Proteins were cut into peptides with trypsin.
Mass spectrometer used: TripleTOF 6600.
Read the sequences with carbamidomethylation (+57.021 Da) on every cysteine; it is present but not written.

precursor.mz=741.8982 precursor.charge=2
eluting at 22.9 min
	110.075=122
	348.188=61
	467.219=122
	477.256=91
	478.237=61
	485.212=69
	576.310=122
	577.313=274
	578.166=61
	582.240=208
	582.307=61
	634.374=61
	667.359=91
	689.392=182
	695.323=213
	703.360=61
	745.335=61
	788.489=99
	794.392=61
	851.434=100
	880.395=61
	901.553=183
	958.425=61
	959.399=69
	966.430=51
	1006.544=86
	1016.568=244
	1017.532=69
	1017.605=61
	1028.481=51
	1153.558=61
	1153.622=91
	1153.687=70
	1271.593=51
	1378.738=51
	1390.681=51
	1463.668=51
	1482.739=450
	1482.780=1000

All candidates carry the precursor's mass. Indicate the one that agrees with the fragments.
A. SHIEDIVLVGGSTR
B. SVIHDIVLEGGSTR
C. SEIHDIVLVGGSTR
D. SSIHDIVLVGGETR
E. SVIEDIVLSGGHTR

Option C: SEIHDIVLVGGSTR.

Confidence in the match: 99%
Labelled peaks: 576.31 [y6+] | 689.39 [y7+] | 901.55 [y9+] | 1016.57 [y10+] | 1153.62 [y11+] | 577.31 [y11++] | 467.22 [b4+] | 582.24 [b5+] | 695.32 [b6+] | 794.39 [b7+] | 1006.54 [b9+] | 1378.74 [y13-NH3+] | 1482.78 [prec+]